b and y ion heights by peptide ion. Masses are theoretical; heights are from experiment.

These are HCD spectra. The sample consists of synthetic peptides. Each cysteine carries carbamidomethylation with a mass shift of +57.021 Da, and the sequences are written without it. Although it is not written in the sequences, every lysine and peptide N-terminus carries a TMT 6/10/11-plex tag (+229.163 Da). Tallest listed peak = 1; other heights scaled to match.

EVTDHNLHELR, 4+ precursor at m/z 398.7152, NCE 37
  359.213  1.00 = b1
  175.119  0.44 = y1
  458.281  0.42 = b2
  674.356  0.42 = b4
  288.203  0.36 = y2
  417.246  0.32 = y3
  781.432  0.28 = y6
  554.305  0.21 = y4
  667.389  0.18 = y5
  406.211  0.11 = b5++
  463.232  0.11 = b6++
  277.656  0.08 = y4++
  559.329  0.07 = b3
  459.749  0.05 = y7++
  306.835  0.02 = y7+++
  517.262  0.02 = y8++

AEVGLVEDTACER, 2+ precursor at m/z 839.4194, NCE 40
  636.277  1.00 = y5
  430.250  0.97 = b2
  586.340  0.68 = b4
  699.424  0.68 = b5
  175.119  0.64 = y1
  301.207  0.48 = b1
  798.492  0.26 = b6
  529.318  0.25 = b3
  751.304  0.18 = y6
  1042.562  0.18 = b8
  1149.521  0.15 = y10
  535.229  0.13 = y4
  304.162  0.12 = y2
  1248.589  0.11 = y11
  927.535  0.10 = b7
  464.192  0.08 = y3
  979.415  0.08 = y8
  880.346  0.07 = y7
  1092.499  0.04 = y9
  1377.631  0.04 = y12
  1143.609  0.03 = b9
  1214.647  0.01 = b10

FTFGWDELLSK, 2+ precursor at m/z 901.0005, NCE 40
  377.239  1.00 = b1
  463.308  0.90 = y2
  478.286  0.78 = b2
  376.276  0.66 = y1
  983.482  0.51 = b6
  576.392  0.47 = y3
  682.376  0.42 = b4
  1112.525  0.37 = b7
  625.355  0.31 = b3
  818.518  0.29 = y5
  689.476  0.25 = y4
  1225.609  0.16 = b8
  933.545  0.15 = y6
  1176.646  0.10 = y8
  868.456  0.09 = b5
  1119.625  0.05 = y7
  1323.715  0.05 = y9
  1338.693  0.05 = b9
  1424.762  0.04 = y10
  1425.725  0.03 = b10

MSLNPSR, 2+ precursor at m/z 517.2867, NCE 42
  175.119  1.00 = y1
  675.370  0.92 = b4
  448.243  0.60 = b2
  561.327  0.53 = b3
  361.211  0.28 = b1
  359.204  0.27 = y3
  673.363  0.25 = y6
  473.247  0.09 = y4
  586.331  0.09 = y5
  772.422  0.04 = b5
  262.151  0.02 = y2